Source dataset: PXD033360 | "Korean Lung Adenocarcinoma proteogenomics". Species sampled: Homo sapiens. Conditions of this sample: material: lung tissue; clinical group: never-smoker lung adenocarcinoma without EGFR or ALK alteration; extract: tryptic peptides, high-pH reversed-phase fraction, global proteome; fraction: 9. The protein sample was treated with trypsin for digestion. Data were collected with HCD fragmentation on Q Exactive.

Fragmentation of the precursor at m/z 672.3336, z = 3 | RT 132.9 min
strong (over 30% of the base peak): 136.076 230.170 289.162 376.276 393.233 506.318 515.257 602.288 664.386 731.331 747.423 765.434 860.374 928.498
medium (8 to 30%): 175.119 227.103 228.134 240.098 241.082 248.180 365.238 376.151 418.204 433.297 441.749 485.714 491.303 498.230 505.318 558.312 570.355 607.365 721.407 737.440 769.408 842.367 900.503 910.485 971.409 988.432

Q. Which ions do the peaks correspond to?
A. 136.076: Y immonium; 765.434: b5; 928.498: b6; 747.423: b5-H2O; 602.288: y6; 230.170: cleaved tag; 515.257: y5; 860.374: y8; 289.162: y3; 731.331: y7; 506.318: b2; 393.233: b1; 664.386: b4; 900.503: a6; 607.365: b3; 988.432: y9; 971.409: y9-NH3; 737.440: a5; 175.119: y1; 910.485: b6-H2O; 365.238: a1; 498.230: y5-NH3; 227.103: PE internal; 842.367: y8-H2O; 485.714: y9-H2O++; 228.134: VQ internal; 418.204: y4

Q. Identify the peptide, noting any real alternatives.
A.
#1 [TMT6plex]-YLTGTYVQEESPEGGR | 99%

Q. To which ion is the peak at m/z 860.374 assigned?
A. Peak m/z 860.374 -> y8: the last 8 residues (EESPEGGR), charge 1+.

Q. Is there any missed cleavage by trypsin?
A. None were missed.

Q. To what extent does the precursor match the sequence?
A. The m/z should be 672.3355 in theory, so the error is -2.8 ppm.